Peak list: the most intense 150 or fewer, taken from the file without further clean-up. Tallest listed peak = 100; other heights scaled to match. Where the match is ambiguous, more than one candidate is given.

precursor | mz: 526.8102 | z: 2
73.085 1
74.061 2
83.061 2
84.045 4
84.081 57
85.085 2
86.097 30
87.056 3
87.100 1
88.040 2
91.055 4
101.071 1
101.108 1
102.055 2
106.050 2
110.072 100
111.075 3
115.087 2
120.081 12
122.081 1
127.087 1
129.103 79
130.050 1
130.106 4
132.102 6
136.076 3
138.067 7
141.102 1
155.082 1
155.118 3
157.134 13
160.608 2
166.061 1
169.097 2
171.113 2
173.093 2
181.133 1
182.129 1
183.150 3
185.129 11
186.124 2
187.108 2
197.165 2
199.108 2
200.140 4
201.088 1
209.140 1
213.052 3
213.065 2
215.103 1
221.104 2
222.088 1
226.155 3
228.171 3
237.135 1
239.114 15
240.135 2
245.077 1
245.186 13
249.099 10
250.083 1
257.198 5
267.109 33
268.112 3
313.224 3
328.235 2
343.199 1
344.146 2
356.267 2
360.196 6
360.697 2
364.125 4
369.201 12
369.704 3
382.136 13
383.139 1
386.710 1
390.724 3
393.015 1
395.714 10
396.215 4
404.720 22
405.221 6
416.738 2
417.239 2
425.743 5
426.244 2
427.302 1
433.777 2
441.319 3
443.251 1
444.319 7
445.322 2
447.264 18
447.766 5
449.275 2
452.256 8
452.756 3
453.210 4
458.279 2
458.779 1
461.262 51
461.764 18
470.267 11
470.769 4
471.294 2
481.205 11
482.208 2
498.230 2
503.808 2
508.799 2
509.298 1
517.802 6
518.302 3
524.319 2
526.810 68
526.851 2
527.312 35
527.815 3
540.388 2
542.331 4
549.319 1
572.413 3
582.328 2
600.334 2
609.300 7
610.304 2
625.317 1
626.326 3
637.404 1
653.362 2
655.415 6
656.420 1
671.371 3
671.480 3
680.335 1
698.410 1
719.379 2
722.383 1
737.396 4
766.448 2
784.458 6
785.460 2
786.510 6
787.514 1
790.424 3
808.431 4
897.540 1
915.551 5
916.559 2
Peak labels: 132.102 y1 +L, 245.186 y2 +L, 444.319 y4 +KA, 572.413 y5 +K, 671.480 y6 +V, 786.510 y7 +D, 915.551 y8 +E, 458.279 y8 2+, 267.109 b2 +HE, 382.136 b3 +D, 481.205 b4 +V, 609.300 b5 +K, 737.396 b6 +K, 369.201 b6 2+, 808.431 b7 +A, 404.720 b7 2+, 461.262 b8 2+ +L, 897.540 y8-H2O, 449.275 y8-H2O 2+, 249.099 b2-H2O, 364.125 b3-H2O, 719.379 b6-H2O, 360.196 b6-H2O 2+, 790.424 b7-H2O, 395.714 b7-H2O 2+, 452.256 b8-H2O 2+, 239.114 a2, 453.210 a4, 517.802 parent-H2O 2+, 526.810 parent 2+, 157.134 int. AL-CO, 185.129 int. AL, 187.108 int. DV-CO, 200.140 int. KA, 215.103 int. DV, 228.171 int. VK, 245.077 int. ED, 257.198 int. KK, 313.224 int. KAL, 328.235 int. KKA, 343.199 int. DVK, 344.146 int. EDV, 356.267 int. VKK, 427.302 int. VKKA, 441.319 int. KKAL, 471.294 int. DVKK, 84.045 immonium E-H2O, 84.081 immonium K-NH3, 86.097 immonium L/I, 88.040 immonium D, 101.108 immonium K, 102.055 immonium E, 110.072 immonium H, 85.085 immonium K-NH3 isotope, 87.100 immonium L/I isotope, 111.075 immonium H isotope, 268.112 b2 isotope, 360.697 b6-H2O 2+ isotope, 369.704 b6 2+ isotope, 383.139 b3 isotope, 396.215 b7-H2O 2+ isotope, 405.221 b7 2+ isotope, 445.322 y4 isotope, 452.756 b8-H2O 2+ isotope, 458.779 y8 2+ isotope, 461.764 b8 2+ isotope, 482.208 b4 isotope, 518.302 parent-H2O 2+ isotope, 527.312 parent 2+ isotope, 527.815 parent 2+ 2nd isotope, 610.304 b5 isotope, 787.514 y7 isotope, 916.559 y8 isotope
Likeliest peptide: HEDVKKALL
Reliability: confident, 99%
Mods: none | Theoretical neutral mass: 1051.6026 Da | Cleavages seen: 8 of 8 | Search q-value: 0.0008 | Organism: Homo sapiens | Measured neutral mass: 1051.606 Da

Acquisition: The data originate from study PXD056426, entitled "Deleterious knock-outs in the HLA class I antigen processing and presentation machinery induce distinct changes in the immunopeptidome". Sample species: Homo sapiens. The sample: strain: HAP1; material: cultured cells; extract: HLA class I immunopeptides (W6/32 immunoprecipitation). Digestion protocol: none (no protease). Spectra were acquired by HCD fragmentation; the instrument was Q Exactive HF.